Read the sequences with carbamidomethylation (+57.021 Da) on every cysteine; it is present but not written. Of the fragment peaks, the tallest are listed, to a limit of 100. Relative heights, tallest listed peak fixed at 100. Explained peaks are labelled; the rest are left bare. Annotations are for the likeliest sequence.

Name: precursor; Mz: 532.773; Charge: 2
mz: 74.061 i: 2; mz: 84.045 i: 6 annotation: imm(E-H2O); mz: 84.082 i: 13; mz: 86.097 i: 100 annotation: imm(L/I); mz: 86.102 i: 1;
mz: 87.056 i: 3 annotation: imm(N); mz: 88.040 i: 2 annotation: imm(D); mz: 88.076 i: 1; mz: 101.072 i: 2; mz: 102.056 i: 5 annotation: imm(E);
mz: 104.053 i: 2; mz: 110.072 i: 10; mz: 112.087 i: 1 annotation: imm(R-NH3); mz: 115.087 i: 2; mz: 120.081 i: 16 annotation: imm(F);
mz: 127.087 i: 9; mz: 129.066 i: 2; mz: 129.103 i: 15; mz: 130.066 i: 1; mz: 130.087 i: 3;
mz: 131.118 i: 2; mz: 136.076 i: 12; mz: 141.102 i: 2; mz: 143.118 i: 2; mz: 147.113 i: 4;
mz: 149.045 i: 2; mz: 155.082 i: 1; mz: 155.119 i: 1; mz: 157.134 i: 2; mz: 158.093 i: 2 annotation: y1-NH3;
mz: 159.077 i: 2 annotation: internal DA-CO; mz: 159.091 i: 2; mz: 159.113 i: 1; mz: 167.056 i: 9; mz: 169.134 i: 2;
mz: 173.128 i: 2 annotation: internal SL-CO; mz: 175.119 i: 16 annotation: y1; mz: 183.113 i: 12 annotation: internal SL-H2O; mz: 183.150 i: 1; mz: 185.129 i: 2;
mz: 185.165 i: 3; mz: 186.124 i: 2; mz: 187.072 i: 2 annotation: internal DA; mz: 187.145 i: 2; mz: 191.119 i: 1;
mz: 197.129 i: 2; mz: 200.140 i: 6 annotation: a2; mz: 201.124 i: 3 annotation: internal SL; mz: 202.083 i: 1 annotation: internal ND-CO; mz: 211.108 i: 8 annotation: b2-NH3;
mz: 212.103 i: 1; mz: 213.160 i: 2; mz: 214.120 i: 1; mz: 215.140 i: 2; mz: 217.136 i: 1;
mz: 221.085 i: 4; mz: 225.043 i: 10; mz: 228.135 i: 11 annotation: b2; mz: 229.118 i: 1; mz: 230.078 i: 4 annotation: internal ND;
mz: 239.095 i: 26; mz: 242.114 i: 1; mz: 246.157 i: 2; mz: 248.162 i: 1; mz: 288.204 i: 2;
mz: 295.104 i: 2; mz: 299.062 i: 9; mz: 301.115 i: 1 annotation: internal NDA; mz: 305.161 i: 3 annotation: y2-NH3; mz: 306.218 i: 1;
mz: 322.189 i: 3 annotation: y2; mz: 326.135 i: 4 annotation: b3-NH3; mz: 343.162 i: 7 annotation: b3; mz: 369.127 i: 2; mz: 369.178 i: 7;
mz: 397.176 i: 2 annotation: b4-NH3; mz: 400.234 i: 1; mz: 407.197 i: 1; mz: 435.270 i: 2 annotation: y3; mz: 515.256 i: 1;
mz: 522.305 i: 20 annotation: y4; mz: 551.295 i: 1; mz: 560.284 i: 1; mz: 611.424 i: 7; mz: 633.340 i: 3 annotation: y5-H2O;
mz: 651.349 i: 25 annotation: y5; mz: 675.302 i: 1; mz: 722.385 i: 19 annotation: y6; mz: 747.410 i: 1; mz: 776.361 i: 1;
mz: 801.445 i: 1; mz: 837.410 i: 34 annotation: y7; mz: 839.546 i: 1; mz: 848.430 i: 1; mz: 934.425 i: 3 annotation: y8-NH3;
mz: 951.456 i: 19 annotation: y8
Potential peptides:
1. LNDAESLFR | 99%
Modified residues: none
Formula: C46H73N13O16
Theoretical neutral mass: 1063.5298 Da
Intensity explained: 61%
Protein's organism: Enterobacter cloacae
Measured neutral mass: 1063.531 Da
Order taken from the database: none

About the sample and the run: The sample was obtained from Enterobacter cloacae. Experimental condition: strain: ATCC 23355; material: cell lysate; extract: streptavidin enrichment of click-labelled proteins. Enzymatic digestion was performed using trypsin. What were the spectra measured on? Q Exactive Plus. Charge deconvolution was applied to those fragments whose charge was readable.